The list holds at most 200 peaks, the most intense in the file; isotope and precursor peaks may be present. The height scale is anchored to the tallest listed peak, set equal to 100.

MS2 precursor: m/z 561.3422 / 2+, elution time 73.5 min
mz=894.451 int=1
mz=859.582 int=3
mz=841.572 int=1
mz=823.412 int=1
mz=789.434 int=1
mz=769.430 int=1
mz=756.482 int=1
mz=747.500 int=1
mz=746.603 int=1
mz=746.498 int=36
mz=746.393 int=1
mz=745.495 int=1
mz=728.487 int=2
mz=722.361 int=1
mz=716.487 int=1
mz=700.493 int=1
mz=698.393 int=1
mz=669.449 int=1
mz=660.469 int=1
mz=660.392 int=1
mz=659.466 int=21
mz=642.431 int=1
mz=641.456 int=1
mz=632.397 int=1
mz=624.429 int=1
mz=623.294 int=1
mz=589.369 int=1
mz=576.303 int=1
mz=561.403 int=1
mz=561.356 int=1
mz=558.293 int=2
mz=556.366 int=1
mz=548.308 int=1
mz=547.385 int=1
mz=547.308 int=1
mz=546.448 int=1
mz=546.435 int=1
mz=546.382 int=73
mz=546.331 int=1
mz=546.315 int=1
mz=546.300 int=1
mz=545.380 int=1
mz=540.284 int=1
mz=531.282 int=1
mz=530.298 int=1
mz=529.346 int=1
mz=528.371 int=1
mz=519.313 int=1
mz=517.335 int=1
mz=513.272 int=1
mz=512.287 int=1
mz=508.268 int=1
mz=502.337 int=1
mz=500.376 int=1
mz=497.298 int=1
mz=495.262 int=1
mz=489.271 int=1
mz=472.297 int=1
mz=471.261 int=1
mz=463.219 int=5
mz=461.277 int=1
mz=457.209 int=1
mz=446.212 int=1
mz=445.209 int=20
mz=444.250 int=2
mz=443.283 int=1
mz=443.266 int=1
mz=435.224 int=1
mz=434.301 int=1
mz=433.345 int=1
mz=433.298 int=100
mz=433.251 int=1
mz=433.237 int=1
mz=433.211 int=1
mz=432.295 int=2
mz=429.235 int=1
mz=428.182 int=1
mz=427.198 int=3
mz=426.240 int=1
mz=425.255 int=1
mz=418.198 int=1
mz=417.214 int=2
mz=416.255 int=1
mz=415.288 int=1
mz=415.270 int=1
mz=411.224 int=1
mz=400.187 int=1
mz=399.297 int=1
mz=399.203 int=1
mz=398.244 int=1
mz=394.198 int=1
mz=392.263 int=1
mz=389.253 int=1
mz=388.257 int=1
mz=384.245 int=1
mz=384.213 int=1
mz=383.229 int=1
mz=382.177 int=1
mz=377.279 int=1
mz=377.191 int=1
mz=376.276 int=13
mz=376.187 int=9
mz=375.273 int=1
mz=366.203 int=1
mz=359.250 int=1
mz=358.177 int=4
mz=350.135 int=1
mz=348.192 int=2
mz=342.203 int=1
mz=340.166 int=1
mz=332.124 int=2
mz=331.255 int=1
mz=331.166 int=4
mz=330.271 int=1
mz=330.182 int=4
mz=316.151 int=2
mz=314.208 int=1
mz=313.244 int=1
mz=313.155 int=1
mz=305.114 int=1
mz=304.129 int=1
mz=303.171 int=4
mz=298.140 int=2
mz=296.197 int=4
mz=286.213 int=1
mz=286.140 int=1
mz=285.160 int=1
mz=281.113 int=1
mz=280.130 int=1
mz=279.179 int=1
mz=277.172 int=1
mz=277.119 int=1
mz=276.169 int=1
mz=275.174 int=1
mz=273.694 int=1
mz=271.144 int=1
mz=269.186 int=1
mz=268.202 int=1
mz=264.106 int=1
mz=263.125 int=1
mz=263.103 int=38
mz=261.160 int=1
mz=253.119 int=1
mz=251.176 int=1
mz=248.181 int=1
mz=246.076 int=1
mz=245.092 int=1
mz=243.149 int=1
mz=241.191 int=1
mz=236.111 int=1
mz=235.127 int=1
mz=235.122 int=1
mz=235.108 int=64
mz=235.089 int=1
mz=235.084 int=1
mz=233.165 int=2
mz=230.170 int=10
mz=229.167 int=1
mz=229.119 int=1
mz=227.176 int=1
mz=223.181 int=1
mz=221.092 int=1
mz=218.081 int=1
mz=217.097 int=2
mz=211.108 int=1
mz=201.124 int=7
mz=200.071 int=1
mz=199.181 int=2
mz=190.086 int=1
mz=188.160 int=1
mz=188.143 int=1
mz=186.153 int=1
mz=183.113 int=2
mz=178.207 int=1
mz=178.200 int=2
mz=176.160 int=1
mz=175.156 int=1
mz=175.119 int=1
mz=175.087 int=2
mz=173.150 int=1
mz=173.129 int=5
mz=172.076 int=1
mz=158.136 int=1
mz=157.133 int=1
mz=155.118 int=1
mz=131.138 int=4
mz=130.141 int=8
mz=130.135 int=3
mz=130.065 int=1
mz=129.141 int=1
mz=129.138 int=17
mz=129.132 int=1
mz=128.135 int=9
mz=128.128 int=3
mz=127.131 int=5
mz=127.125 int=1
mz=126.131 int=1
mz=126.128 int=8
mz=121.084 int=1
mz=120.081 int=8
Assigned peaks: 376.276 y1 +K[+229.1629]; 433.298 y2 +G; 546.382 y3 +I; 659.466 y4 +L; 746.498 y5 +S; 859.582 y6 +L; 263.103 b2 +DF; 376.187 b3 +L; 463.219 b4 +S; 576.303 b5 +L; 359.250 y1-NH3; 415.288 y2-H2O; 528.371 y3-H2O; 641.456 y4-H2O; 728.487 y5-H2O; 841.572 y6-H2O; 245.092 b2-H2O; 358.177 b3-H2O; 445.209 b4-H2O; 558.293 b5-H2O; 235.108 a2; 348.192 a3; 435.224 a4; 548.308 a5; 173.129 LS-CO internal; 183.113 LS-H2O internal; 199.181 LI-CO internal; 201.124 LS internal; 227.176 LI internal; 233.165 FL-CO internal; 261.160 FL internal; 296.197 LSL-H2O internal; 314.208 LSL internal; 461.277 FLSL internal; 120.081 immonium F; 230.170 cleaved tag; 126.128 tag reporter; 126.131 tag reporter; 127.125 tag reporter; 127.131 tag reporter; 128.128 tag reporter; 128.135 tag reporter; 129.132 tag reporter; 129.138 tag reporter; 129.141 tag reporter; 130.135 tag reporter; 130.141 tag reporter; 131.138 tag reporter; 121.084 immonium F iso1; 236.111 a2 iso1; 264.106 b2 iso1; 377.191 b3 iso1; 377.279 y1 iso1; 434.301 y2 iso1; 446.212 b4-H2O iso1; 660.469 y4 iso1; 747.500 y5 iso1
Match: DFLSLIGK[+229.1629] 99%
Mods: a TMT 6/10/11-plex tag on K8 | Molecular formula: C50[13C]4H89N10[15N]O14 | Monoisotopic mass: 1120.6695 Da | Matched intensity: 86% | Cleavages seen: 6 of 7 | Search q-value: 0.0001

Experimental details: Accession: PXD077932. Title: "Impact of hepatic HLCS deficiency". Sample organism: Mus musculus. The sample: run type: fraction series; material: liver; genotype: Hlcs floxed; time: 24 h fasted; tmt mix: eGFP-injected control and iCre-injected Hlcs liver knockout; fraction: 9. Proteins were proteolysed with trypsin. Spectra were acquired by HCD fragmentation; the instrument was Orbitrap Fusion Lumos.